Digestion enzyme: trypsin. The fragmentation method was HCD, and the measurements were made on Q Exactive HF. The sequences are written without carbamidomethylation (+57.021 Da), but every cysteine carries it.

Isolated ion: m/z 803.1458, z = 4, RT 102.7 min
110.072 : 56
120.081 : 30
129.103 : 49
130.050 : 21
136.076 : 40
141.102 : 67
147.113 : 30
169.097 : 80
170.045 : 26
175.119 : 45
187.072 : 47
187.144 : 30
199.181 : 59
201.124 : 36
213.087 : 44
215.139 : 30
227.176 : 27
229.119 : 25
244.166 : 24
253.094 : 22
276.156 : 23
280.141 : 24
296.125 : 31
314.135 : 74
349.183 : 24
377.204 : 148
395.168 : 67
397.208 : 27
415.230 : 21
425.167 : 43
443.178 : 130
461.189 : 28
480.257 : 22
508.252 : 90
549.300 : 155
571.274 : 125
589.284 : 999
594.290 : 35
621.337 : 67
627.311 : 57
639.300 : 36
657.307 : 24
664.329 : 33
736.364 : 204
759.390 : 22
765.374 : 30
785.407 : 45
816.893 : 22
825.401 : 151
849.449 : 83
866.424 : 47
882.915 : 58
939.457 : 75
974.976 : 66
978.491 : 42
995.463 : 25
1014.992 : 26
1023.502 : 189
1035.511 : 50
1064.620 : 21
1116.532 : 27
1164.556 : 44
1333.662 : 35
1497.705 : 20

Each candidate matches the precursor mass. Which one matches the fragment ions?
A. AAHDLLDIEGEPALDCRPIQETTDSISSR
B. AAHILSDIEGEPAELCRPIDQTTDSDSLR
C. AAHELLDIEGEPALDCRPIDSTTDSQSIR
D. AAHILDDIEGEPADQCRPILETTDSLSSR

It is A, AAHDLLDIEGEPALDCRPIQETTDSISSR.

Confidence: 0.99
What each peak is:
- 110.072: imm. H
- 175.119: y1
- 280.141: b3
- 349.183: y3
- 395.168: b4
- 397.208: int PALD
- 480.257: a5
- 508.252: b5
- 549.300: y5
- 621.337: b6
- 664.329: y6
- 736.364: b7
- 765.374: y7
- 816.893: y14-NH3 2+
- 825.401: y14 2+
- 849.449: b8
- 866.424: y8
- 882.915: y15 2+
- 939.457: y16 2+
- 974.976: y17 2+
- 978.491: b9
- 995.463: y9
- 1014.992: y18-NH3 2+
- 1023.502: y18 2+
- 1035.511: b10
- 1116.532: y20 2+
- 1164.556: b11
- 1333.662: y12